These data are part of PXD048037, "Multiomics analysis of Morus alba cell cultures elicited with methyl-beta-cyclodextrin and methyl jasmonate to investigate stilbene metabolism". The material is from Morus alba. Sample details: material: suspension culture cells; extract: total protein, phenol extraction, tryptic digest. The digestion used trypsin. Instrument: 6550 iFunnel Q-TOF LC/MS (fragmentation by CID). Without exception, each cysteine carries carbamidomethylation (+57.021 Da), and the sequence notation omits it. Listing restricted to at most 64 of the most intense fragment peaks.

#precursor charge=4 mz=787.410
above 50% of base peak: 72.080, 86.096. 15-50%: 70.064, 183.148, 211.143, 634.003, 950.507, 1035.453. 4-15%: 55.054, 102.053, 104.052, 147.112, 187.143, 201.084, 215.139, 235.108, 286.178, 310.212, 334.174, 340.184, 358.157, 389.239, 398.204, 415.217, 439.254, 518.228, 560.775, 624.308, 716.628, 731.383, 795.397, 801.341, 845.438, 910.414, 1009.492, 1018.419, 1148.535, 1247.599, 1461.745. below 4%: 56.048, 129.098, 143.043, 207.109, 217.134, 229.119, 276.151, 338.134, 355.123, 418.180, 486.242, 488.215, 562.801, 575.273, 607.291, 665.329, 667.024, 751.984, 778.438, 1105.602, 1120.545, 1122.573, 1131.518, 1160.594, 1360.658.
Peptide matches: {"YAVICQENGLVPIVEPEILVDGPHDIEK": 0.99}
Modified residues: only the fixed ones
Elemental formula: C141H224N34O45S
Theoretical neutral mass: 3145.6006 Da
Cleavages seen: 15 of 27
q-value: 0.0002
Protein match: Fructose-bisphosphate aldolase (L484_013807, W9R450)
Protein positions: 169-196
Observed mass: 3145.611 Da
Order not fixed by the main ion series: Y1-A2, I4-C5, Q6-G9, P12-I13, V14-E15, P16-I18, G22-D25
Ion assignments:
- 70.064: imm P
- 72.080: imm V
- 86.096: imm L/I
- 102.053: imm E
- 147.112: y_1
- 183.148: int(PI-CO)
- 207.109: a_2
- 211.143: int(PI)
- 229.119: int(VE)
- 235.108: b_2
- 276.151: y_2
- 310.212: int(LVP)
- 334.174: b_3
- 340.184: int(PEI)
- 358.157: int(DIE)
- 389.239: y_3
- 398.204: y_7²⁺
- 439.254: int(PIVE)
- 607.291: b_5
- 624.308: y_5-NH3
- 634.003: y_17³⁺
- 667.024: y_18³⁺
- 731.383: y_13²⁺
- 795.397: y_7
- 845.438: y_15²⁺
- 910.414: y_8
- 950.507: y_17²⁺
- 1009.492: y_9
- 1018.419: b_9-NH3
- 1035.453: b_9
- 1120.545: a_10
- 1122.573: y_10
- 1131.518: b_10-NH3
- 1148.535: b_10
- 1247.599: b_11
- 1461.745: y_13